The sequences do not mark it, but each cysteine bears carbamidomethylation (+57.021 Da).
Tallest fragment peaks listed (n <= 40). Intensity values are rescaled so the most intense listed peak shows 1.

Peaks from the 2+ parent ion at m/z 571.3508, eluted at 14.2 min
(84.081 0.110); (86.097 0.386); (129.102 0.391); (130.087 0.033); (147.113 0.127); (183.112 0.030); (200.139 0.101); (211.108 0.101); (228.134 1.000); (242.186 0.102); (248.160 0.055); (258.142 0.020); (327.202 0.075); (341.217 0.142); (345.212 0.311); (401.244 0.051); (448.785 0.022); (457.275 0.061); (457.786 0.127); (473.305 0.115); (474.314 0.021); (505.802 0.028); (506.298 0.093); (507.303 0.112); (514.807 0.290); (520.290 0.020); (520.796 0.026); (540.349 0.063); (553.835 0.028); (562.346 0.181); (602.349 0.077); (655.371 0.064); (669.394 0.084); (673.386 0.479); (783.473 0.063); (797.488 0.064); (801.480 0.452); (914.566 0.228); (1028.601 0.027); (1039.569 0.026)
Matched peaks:
228.134  b2
673.386  y6
801.480  y7
129.102  y1-18
86.097  imm(L/I)
345.212  y3
514.807  y9^2+
914.566  y8
562.346  precursor-18^2+
341.217  b3
457.786  y8^2+
147.113  y1
473.305  y4
84.081  imm(K-17)
242.186  internal IK
211.108  b2-17
200.139  a2
506.298  y9-17^2+
669.394  b6
602.349  y5
327.202  y3-18
655.371  y6-18
797.488  b7
540.349  b5
783.473  y7-18
457.275  internal KAEK
248.160  y2
401.244  y7^2+
130.087  y1-17
505.802  y9-18^2+
1028.601  y9
448.785  y8-18^2+
258.142  internal EK
Likeliest peptide: INIKAEKPTK (prob. 0.99)
Modified residues: none
Matched intensity: 95%
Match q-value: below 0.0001
Protein: Uncharacterized protein (100118565, A0A7M6UW47)
Position in protein: 503-512
Taxon: Nasonia vitripennis
Order taken from the database: none

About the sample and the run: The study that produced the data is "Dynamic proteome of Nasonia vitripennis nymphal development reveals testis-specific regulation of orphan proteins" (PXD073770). Source organism: Nasonia vitripennis. Enzyme: trypsin. Recorded on Q Exactive HF.